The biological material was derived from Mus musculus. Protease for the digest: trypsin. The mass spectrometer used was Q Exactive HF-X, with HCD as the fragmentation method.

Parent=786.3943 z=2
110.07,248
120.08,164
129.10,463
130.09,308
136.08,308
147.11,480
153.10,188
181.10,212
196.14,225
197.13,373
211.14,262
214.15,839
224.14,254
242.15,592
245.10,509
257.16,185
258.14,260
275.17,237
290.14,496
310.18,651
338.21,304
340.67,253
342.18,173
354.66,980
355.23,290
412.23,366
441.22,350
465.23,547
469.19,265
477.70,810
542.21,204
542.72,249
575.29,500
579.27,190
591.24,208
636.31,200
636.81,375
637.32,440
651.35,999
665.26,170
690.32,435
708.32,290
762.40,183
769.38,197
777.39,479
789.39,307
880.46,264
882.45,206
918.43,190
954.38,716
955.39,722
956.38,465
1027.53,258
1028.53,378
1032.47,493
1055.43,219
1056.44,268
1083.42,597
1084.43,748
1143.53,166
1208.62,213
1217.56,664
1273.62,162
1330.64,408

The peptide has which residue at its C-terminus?
Lysine [K].

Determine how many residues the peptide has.
The peptide is 13 residues long.

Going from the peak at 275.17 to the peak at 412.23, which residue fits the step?
The gap amounts to 137.06; the matching residue is histidine (H) at residue mass 137.06.

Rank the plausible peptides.
QLLGQNEVDYHQK, 0.99

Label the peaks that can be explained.
110.07 [imm. H], 129.10 [y(1)-H2O], 130.09 [y(1)-NH3], 136.08 [imm. Y], 147.11 [y(1)], 214.15 [a(2)], 224.14 [b(2)-H2O], 242.15 [b(2)], 257.16 [y(2)-H2O], 258.14 [y(2)-NH3], 275.17 [y(2)], 338.21 [b(3)-NH3], 355.23 [b(3)], 412.23 [y(3)], 575.29 [y(4)], 690.32 [y(5)], 777.39 [parent-H2O(2+)], 789.39 [y(6)], 918.43 [y(7)], 1032.47 [y(8)], 1143.53 [b(10)-NH3], 1217.56 [y(10)], 1330.64 [y(11)]

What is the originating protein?
Uridine-cytidine kinase 2 (Uck2, Q99PM9), residues 42 to 54.